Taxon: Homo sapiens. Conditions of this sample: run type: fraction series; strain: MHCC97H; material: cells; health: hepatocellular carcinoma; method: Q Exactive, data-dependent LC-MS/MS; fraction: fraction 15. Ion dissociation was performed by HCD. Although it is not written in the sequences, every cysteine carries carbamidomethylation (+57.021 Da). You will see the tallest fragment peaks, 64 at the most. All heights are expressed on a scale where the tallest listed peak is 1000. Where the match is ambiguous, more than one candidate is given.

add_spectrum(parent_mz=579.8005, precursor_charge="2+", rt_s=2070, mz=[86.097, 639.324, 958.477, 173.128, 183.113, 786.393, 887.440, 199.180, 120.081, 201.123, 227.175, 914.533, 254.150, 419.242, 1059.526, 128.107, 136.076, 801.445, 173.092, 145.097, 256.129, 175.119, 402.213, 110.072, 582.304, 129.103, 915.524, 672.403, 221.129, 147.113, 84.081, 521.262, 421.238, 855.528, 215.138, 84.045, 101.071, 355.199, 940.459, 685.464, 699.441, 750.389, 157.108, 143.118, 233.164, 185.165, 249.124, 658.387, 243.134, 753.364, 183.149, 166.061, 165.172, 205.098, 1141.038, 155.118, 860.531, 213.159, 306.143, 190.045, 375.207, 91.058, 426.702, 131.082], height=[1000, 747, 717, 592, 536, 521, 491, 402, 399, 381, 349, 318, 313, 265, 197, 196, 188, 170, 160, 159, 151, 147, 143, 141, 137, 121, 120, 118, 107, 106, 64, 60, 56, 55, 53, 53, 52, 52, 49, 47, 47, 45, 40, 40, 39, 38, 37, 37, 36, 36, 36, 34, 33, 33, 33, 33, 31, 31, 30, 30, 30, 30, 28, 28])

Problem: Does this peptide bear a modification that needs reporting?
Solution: The answer is no.

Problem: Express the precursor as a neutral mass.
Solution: 1157.586 Da, where the mass equals 2 times (m/z − 1.00728).

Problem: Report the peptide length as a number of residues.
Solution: 10 residues long.

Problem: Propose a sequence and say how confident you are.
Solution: {"VTATFGYPFR": 0.99}

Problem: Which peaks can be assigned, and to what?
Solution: 120.081 immonium F; 136.076 immonium Y; 145.097 TA-28 internal; 157.108 y1-18; 173.092 TA internal; 173.128 a2; 175.119 y1; 183.113 b2-18; 201.123 b2; 205.098 FG internal; 221.129 TF-28 internal; 249.124 TF internal; 254.150 b3-18; 306.143 TFG internal; 355.199 b4-18; 402.213 y3-17; 419.242 y3; 521.262 y9-18(2+); 582.304 y4; 639.324 y5; 786.393 y6; 887.440 y7; 958.477 y8; 1059.526 y9